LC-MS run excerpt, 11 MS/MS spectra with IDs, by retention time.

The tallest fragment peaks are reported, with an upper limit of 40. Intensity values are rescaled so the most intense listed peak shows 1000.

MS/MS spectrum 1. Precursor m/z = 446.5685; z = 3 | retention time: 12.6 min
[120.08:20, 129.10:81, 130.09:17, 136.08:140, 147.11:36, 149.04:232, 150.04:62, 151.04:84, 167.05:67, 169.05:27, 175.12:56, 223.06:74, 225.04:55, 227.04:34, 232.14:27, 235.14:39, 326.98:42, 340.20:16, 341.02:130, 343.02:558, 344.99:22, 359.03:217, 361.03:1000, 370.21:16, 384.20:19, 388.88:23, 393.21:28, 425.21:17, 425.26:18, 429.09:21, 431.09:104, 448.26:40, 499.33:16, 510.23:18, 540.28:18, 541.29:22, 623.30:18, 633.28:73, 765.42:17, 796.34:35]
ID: KPNGNSSLDHLR (good)
Modifications: none
Calculated monoisotopic mass: 1336.6848 Da
Precursor mass error: -0.8 ppm
Neutral mass: 1336.684 Da
Stretches of unproven order: K1-N3, G4-L8, H10-L11
Peak labels: 175.12: y(1) | 340.20: b(3) | 425.26: y(3) | 540.28: y(4)

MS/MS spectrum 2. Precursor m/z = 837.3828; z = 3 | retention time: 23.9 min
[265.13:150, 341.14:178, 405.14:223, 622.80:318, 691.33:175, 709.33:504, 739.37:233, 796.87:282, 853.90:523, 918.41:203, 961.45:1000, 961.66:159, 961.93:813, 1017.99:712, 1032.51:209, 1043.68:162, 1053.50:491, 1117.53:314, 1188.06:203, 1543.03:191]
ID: M(+15.99)EQALSQNGYQPDTSSAGSGGRPR (good)
Modifications: oxidation on M1
Calculated monoisotopic mass: 2509.1252 Da
Precursor mass error: +0.6 ppm
Neutral mass: 2509.127 Da
Stretches of unproven order: M1-E2, S6-Q7, G9-Q11, P12-D13, T14-R24
Peak labels: 405.14: b(3) | 622.80: y(13)^2 | 796.87: y(16)^2 | 853.90: y(17)^2 | 918.41: b(8) | 961.45: y(19)^2 | 1017.99: y(20)^2 | 1032.51: y(11) | 1053.50: y(21)^2 | 1117.53: y(22)^2

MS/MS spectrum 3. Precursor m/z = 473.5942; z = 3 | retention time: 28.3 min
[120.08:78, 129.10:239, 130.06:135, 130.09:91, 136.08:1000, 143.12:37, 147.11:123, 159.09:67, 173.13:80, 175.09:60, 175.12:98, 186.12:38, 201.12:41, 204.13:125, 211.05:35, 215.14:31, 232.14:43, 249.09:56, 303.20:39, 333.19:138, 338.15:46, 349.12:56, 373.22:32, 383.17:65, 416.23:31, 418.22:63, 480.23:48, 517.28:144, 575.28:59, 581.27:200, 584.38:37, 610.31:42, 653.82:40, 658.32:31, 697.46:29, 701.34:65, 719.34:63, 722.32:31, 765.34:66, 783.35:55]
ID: KQTLLLM(+15.99)SDTPR (good)
Modifications: oxidation on M7
Calculated monoisotopic mass: 1417.7599 Da
Precursor mass error: +0.6 ppm
Neutral mass: 1417.761 Da
Stretches of unproven order: K1-L5, S8-D9, T10-P11
Peak labels: 120.08: b(2)-18^2 | 175.12: y(1) | 373.22: y(3) | 575.28: y(5) | 584.38: b(5) | 658.32: y(6)-64 | 697.46: b(6) | 722.32: y(6)

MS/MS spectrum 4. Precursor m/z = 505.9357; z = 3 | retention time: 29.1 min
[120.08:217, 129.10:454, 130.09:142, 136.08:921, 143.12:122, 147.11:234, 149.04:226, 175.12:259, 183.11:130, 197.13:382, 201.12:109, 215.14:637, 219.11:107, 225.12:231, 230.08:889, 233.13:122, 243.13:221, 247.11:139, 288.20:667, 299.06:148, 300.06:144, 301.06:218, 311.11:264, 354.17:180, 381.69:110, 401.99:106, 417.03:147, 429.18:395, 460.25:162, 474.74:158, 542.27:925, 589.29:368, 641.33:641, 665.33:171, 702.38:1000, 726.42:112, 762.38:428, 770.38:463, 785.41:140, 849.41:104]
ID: RPSNSVLPYETPR (good)
Modifications: none
Calculated monoisotopic mass: 1514.7841 Da
Precursor mass error: +0.7 ppm
Protein: Calcium-dependent protein kinase 4 (CPK4, Q38869)
Position in protein: 8-20
Species: Arabidopsis thaliana
Neutral mass: 1514.785 Da
Stretches of unproven order: R1-S5, Y9-P12
Peak labels: 136.08: imm. Y | 175.12: y(1) | 219.11: b(4)-18^2 | 381.69: y(6)^2 | 542.27: b(5) | 641.33: b(6) | 665.33: y(5) | 762.38: y(6)
Apparently also in the isolation window: YM(+15.99)IEGDLR (2+, m/z 506.74): 288.20: y(2) | 311.11: b(2) | 460.25: y(4) | 589.29: y(5) | 702.38: y(6) | 849.41: y(7)

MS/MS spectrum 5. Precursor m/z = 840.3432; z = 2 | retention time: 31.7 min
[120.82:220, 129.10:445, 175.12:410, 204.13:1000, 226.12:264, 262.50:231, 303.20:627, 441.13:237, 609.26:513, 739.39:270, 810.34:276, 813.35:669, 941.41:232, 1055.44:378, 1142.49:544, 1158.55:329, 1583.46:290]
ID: VSGM(+15.99)M(+15.99)SNQGFGDFDR (good)
Modifications: oxidation on M4 and oxidation on M5
Calculated monoisotopic mass: 1678.6716 Da
Precursor mass error: +0.2 ppm
Neutral mass: 1678.672 Da
Stretches of unproven order: V1-M5, G9-F10, G11-D14
Peak labels: 175.12: y(1) | 226.12: b(3)-18 | 609.26: y(5) | 813.35: y(7) | 941.41: y(8) | 1055.44: y(9) | 1142.49: y(10)

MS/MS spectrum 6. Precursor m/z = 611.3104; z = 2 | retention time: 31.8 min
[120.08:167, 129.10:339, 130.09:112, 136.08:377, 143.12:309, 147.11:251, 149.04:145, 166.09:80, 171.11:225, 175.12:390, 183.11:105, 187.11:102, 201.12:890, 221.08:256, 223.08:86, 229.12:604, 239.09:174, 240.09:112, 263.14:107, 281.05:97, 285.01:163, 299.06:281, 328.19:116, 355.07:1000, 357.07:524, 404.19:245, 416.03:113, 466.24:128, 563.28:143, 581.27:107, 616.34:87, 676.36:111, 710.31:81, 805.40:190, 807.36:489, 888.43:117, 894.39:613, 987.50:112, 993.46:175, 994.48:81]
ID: AVVM(+15.99)EIESATR (good)
Modifications: oxidation on M4
Calculated monoisotopic mass: 1220.6071 Da
Precursor mass error: -0.7 ppm
Neutral mass: 1220.606 Da
Stretches of unproven order: A1-V2, V3-M4, E7-T10
Peak labels: 143.12: a(2) | 171.11: b(2) | 175.12: y(1) | 563.28: y(5) | 676.36: y(6) | 805.40: y(7) | 987.50: y(9)-64
Apparently also in the isolation window: DLVSPEDYQR (2+, m/z 611.29): 229.12: b(2) | 328.19: b(3) | 466.24: y(3) | 581.27: y(4) | 710.31: y(5) | 807.36: y(6) | 894.39: y(7) | 993.46: y(8)

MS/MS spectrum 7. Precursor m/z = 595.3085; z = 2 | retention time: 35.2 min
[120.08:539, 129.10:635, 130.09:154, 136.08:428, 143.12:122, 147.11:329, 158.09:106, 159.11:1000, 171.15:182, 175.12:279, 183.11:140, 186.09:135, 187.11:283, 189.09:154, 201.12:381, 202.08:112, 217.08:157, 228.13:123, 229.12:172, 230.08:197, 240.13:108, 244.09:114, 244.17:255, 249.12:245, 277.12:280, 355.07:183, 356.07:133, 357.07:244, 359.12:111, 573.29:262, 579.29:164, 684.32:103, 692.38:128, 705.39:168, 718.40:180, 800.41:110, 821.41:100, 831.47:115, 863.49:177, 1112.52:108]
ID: FEIVQPEEAK (good)
Modifications: none
Calculated monoisotopic mass: 1188.6027 Da
Precursor mass error: -0.2 ppm
Neutral mass: 1188.602 Da
Stretches of unproven order: F1-E2, V4-Q5, P6-A9
Peak labels: 120.08: imm. F | 129.10: y(1)-18 | 130.09: y(1)-17 | 147.11: y(1) | 201.12: y(2)-17 | 249.12: a(2) | 277.12: b(2) | 573.29: y(5) | 684.32: y(6)-17 | 800.41: y(7)

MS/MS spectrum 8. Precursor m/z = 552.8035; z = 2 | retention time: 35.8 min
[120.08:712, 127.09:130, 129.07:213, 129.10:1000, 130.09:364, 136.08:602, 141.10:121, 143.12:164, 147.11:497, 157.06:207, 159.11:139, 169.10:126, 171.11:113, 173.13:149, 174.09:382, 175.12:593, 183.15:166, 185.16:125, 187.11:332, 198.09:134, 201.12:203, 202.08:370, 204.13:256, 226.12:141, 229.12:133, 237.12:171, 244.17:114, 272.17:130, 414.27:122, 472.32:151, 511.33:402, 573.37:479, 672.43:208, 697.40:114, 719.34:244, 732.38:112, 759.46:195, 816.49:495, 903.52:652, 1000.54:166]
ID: NSSGSVTALLR (firm)
Modifications: none
Calculated monoisotopic mass: 1103.5935 Da
Precursor mass error: -0.9 ppm
Neutral mass: 1103.592 Da
Stretches of unproven order: N1-S2, A8-L10
Peak labels: 174.09: a(2) | 175.12: y(1) | 202.08: b(2) | 472.32: y(4) | 573.37: y(5) | 672.43: y(6) | 759.46: y(7) | 816.49: y(8) | 903.52: y(9)

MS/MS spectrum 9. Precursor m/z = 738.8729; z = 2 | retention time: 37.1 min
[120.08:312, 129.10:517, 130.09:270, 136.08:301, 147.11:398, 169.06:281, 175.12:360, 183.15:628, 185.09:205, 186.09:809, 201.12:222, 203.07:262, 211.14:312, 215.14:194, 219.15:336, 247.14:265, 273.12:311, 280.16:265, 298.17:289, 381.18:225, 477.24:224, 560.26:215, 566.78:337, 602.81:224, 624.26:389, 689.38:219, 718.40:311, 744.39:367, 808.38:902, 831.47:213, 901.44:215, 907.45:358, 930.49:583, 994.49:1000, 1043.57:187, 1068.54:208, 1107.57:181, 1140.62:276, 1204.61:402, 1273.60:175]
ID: GQSPISVAINEM(+15.99)SK (firm)
Modifications: oxidation on M12
Calculated monoisotopic mass: 1475.7290 Da
Precursor mass error: +1.5 ppm
Neutral mass: 1475.731 Da
Stretches of unproven order: G1-Q2, A8-I9, N10-E11, M12-S13
Peak labels: 129.10: y(1)-18 | 130.09: y(1)-17 | 147.11: y(1) | 169.06: b(2)-17 | 183.15: int(PI-28) | 185.09: int(SP) | 186.09: b(2) | 201.12: int(IS) | 211.14: int(PI) | 273.12: b(3) | 280.16: int(SPI-18) | 298.17: int(SPI) | 381.18: y(3) | 602.81: y(11)^2 | 624.26: y(5) | 808.38: y(7) | 907.45: y(8) | 930.49: y(9)-64 | 994.49: y(9) | 1043.57: y(10)-64 | 1107.57: y(10) | 1140.62: y(11)-64 | 1204.61: y(11)

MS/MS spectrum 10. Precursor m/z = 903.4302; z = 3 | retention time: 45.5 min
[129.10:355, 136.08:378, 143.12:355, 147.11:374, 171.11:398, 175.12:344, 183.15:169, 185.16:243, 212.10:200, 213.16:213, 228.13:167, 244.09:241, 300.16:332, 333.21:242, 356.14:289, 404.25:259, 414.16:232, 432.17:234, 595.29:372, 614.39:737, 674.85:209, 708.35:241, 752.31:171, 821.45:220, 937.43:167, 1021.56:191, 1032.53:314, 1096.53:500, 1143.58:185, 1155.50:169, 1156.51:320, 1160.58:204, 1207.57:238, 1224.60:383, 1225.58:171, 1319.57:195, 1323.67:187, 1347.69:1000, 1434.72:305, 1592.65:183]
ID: AGDSTPEELANATQVQGDYM(+15.99)PIASVK (good)
Modifications: oxidation on M20
Calculated monoisotopic mass: 2707.2647 Da
Precursor mass error: +1.5 ppm
Protein: Large ribosomal subunit protein eL13x (RPL13D, Q9FF90)
Position in protein: 134-159
Species: Arabidopsis thaliana
Neutral mass: 2707.269 Da
Stretches of unproven order: A1-D3, S4-T5, P6-A12, T13-Q14, G17-M20, P21-I22, S24-V25
Peak labels: 129.10: y(1)-18 | 136.08: imm. Y | 147.11: y(1) | 244.09: b(3) | 333.21: y(3) | 356.14: int(PEE) | 404.25: y(4) | 414.16: b(5)-18 | 432.17: b(5) | 614.39: y(6) | 1032.53: y(10)-64 | 1096.53: y(10) | 1156.51: b(12) | 1207.57: y(11)-17 | 1224.60: y(11) | 1323.67: y(12)

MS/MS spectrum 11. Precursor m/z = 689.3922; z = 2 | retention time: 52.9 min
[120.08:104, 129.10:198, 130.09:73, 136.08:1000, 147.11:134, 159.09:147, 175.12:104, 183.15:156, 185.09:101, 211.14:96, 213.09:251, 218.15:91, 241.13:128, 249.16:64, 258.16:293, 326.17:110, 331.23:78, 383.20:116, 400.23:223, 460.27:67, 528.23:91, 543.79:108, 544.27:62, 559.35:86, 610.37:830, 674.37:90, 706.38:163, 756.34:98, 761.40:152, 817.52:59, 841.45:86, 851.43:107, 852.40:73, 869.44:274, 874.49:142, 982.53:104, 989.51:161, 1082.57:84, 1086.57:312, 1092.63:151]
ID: WVTSSPIIFSLK (good)
Modifications: none
Calculated monoisotopic mass: 1376.7704 Da
Precursor mass error: -0.4 ppm
Neutral mass: 1376.770 Da
Stretches of unproven order: W1-V2, T3-S5, P6-L11
Peak labels: 120.08: imm. F | 129.10: y(1)-18 | 130.09: y(1)-17 | 147.11: y(1) | 159.09: imm. W | 258.16: a(2) | 817.52: y(7) | 1092.63: y(10)
Apparently also in the isolation window: KFETLSYLPDLSDVELAK (3+, m/z 690.03): 218.15: y(2) | 331.23: y(3) | 460.27: y(4) | 559.35: y(5) | 674.37: y(6) | 706.38: b(6) | 761.40: y(7) | 869.44: b(7) | 874.49: y(8) | 989.51: y(9) | 1086.57: y(10)

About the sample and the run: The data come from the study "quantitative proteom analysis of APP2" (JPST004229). The sample originates from Arabidopsis thaliana. Protease for the digest: trypsin. Spectra were acquired by HCD fragmentation; the instrument was Orbitrap Exploris 480.